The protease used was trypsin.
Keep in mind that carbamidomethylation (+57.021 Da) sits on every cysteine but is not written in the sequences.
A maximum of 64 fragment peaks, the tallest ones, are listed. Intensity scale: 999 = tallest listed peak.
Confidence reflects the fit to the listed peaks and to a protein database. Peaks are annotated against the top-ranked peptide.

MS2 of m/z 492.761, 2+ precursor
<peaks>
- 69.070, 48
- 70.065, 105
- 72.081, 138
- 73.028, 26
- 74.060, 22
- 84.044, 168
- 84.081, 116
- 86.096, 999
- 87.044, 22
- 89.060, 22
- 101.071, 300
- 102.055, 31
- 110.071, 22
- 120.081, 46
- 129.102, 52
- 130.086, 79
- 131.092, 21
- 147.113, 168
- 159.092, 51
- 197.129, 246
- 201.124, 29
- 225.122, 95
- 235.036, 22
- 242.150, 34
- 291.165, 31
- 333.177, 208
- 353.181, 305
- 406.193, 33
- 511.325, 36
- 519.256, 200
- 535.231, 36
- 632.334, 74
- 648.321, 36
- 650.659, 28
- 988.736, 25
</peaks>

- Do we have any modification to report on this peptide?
  Yes. To report: cyclisation to pyroglutamate on the N-terminus.

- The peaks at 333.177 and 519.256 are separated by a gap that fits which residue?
  The peaks are 186.079 apart, matching tryptophan (W) with residue mass 186.079.

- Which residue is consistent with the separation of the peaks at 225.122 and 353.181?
  Difference 128.059, in line with glutamine (Q) (residue mass 128.059).

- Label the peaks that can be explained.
  147.113 [y1+ +K]; 333.177 [y3+ +GE]; 519.256 [y4+ +W]; 632.334 [y5+ +L]; 225.122 [b2+ +[Gln->pyro-Glu]-QL]; 353.181 [b3+ +Q]; 129.102 [y1-H2O+]; 130.086 [y1-NH3+]; 84.044 [a1+]; 197.129 [a2+]; 242.150 [int LQ]; 84.081 [imm K-NH3]; 86.096 [imm L/I]; 101.071 [imm Q]; 102.055 [imm E]; 159.092 [imm W]

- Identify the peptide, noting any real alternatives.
  [Gln->pyro-Glu]-QLQLWGEK - very strong

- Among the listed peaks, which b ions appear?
  b2 and b3.

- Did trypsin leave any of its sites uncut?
  No, none.

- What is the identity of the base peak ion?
  The m/z 86.096 peak is imm L/I, meaning the immonium ion of leucine or isoleucine.

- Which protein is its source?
  Signal recognition particle receptor FtsY (ftsY, O25458, Helicobacter pylori), residues 132 to 139.